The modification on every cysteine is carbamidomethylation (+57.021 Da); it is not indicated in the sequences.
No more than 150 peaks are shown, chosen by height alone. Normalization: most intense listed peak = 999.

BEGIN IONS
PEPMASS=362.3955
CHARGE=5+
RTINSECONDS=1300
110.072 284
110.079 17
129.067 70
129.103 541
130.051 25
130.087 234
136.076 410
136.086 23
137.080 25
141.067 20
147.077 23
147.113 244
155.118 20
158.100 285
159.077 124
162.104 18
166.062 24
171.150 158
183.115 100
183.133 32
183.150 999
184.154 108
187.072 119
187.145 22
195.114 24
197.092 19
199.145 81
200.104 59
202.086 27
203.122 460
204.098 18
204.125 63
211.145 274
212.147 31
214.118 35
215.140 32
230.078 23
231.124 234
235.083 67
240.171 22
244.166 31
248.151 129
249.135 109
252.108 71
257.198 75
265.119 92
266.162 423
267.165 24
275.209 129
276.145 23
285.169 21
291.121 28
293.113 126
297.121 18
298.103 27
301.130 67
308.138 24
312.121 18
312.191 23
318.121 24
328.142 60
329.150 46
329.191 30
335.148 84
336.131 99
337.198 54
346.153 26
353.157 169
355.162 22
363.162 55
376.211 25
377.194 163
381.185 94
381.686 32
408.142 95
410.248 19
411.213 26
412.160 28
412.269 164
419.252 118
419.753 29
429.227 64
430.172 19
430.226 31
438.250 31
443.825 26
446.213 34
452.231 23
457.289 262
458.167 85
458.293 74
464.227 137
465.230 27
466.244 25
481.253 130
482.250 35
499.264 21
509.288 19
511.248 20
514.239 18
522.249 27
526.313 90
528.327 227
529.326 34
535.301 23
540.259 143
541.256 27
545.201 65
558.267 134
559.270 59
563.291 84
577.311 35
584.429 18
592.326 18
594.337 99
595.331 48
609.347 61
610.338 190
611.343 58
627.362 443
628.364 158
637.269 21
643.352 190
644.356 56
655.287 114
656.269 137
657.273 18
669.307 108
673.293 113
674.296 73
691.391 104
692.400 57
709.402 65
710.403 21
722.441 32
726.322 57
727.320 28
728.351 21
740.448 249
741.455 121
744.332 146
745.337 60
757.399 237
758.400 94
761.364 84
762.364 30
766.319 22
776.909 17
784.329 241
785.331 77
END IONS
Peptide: KHYEDAQVPLTNHKK
ID confidence: 99%
Alternatives: none
PTMs: none
Elemental formula: C80H126N24O24
Calculated monoisotopic mass: 1806.9377 Da
Share of listed intensity explained: 46%
Organism: Homo sapiens
Residues whose order the peaks leave open: K1-H2, Q7-V8
Annotated peaks: 110.072: imm. H; 129.103: y1-H2O+; 130.087: y1-NH3+; 136.076: imm. Y; 137.080: imm. Y isotope; 147.113: y1+; 248.151: b2-H2O+; 249.135: b2-NH3+; 257.198: y2-H2O+; 266.162: b2+; 267.165: b2+ isotope; 275.209: y2+; 312.191: int PLT; 328.142: b5-H2O++; 335.148: int TNH-H2O; 353.157: int TNH; 408.142: int YED; 410.248: y7-H2O++; 411.213: b3-H2O+; 412.160: int HYE-H2O; 412.269: y3+; 419.252: y7++; 419.753: y7++ isotope; 429.227: b3+; 430.172: int HYE; 466.244: int LTNH; 481.253: int TNHK; 509.288: y4-NH3+; 526.313: y4+; 540.259: b4-H2O+; 545.201: int HYED; 558.267: b4+; 559.270: b4+ isotope; 609.347: y5-H2O+; 610.338: y5-NH3+; 611.343: y5-NH3+ isotope; 627.362: y5+; 628.364: y5+ isotope; 655.287: b5-H2O+; 656.269: b5-NH3+; 657.273: b5-NH3+ isotope; 673.293: b5+; 674.296: b5+ isotope; 691.391: int PLTNHK; 692.400: int PLTNHK isotope; 722.441: y6-H2O+; 726.322: b6-H2O+; 727.320: b6-H2O+ isotope; 740.448: y6+; 741.455: y6+ isotope; 744.332: b6+; 745.337: b6+ isotope

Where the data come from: This one is from Homo sapiens. The proteins underwent trypsin digestion. The experiment used HCD for fragmentation.